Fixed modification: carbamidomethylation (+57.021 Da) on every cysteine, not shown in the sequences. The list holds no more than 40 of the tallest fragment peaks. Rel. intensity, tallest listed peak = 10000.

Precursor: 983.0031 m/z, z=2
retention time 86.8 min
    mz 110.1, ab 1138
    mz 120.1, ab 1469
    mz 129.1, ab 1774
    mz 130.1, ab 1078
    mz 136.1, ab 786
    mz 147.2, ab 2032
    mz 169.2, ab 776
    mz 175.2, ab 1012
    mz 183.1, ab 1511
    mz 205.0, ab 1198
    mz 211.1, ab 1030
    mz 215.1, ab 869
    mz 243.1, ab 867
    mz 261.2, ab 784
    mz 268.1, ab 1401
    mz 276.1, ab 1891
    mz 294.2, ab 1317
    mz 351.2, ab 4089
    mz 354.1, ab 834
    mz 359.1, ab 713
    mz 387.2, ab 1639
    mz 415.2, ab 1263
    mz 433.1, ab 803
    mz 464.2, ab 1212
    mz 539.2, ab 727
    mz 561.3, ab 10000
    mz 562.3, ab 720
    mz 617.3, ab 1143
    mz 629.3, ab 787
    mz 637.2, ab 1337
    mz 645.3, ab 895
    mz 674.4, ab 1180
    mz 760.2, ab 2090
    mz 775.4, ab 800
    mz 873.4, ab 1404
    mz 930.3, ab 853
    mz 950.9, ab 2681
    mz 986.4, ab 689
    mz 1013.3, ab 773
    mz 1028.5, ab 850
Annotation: 147.2: y(1) +K, 294.2: y(2) +F, 351.2: y(3) +G, 464.2: y(4) +I, 561.3: y(5) +P, 674.4: y(6) +L, 775.4: y(7) +T, 205.0: b(2) +FG, 276.1: b(3) +A, 645.3: b(6) +MTH, 760.2: b(7) +D, 873.4: b(8) +L, 930.3: b(9) +G, 539.2: b(10)^2 +M(ox), 129.1: y(1)-H2O, 617.3: a(6), 110.1: Imm-H, 562.3: y(5) iso1
Potential peptides:
1) FGAMTHDLGM(ox)LTLPIGFK (99%)
Intensity explained: 59%
Protein match: Uncharacterized protein (SPN3US_0214, G5DEV7)
Location: 98-115
Taxon: Salmonella phage
Precursor neutral mass: 1963.992 Da

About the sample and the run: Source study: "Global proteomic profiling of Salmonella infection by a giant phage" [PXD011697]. The sample was obtained from Salmonella phage SPN3US. Recorded for this sample: material: cells; medium: M9CA medium with glucose. Protease used: trypsin. The peptides were measured on Orbitrap Fusion Lumos. Low-resolution MS/MS; allow 0.5 m/z on fragment masses.